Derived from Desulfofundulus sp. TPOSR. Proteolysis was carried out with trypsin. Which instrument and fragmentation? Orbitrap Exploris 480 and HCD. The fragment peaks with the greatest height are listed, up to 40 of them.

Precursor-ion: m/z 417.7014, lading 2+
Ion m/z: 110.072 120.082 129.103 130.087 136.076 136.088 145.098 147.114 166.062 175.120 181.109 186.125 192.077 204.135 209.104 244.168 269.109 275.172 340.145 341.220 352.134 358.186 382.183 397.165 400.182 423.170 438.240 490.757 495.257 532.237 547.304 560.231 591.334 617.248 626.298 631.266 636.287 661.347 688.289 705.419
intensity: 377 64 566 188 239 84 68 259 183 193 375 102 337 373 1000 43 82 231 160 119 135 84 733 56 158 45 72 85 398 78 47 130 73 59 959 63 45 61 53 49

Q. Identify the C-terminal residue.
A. K = lysine.

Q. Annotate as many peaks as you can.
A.
  209.104 b2
  626.298 y6
  382.183 y7^2
  129.103 y1-H2O
  495.257 y5
  110.072 imm. H
  181.109 a2
  204.135 y2
  147.114 y1
  136.076 imm. Y
  275.172 y3
  130.087 y1-NH3
  340.145 b3
  352.134 int MGY
  560.231 b5
  186.125 y2-H2O
  269.109 int HM
  532.237 a5
  438.240 y4
  631.266 b6
  397.165 b4
  688.289 b7
  423.170 int MGYA

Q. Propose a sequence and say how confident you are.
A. AHMGYAGK (prob. 99%)

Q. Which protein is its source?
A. Aspartate aminotransferase (SAMN02745219_03141, A0A1M6LFM0, Desulfofundulus thermosubterraneus), residues 337 to 344.

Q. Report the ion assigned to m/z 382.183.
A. What appears at m/z 382.183 is y7^2, namely the last 7 residues (HMGYAGK), charge 2+.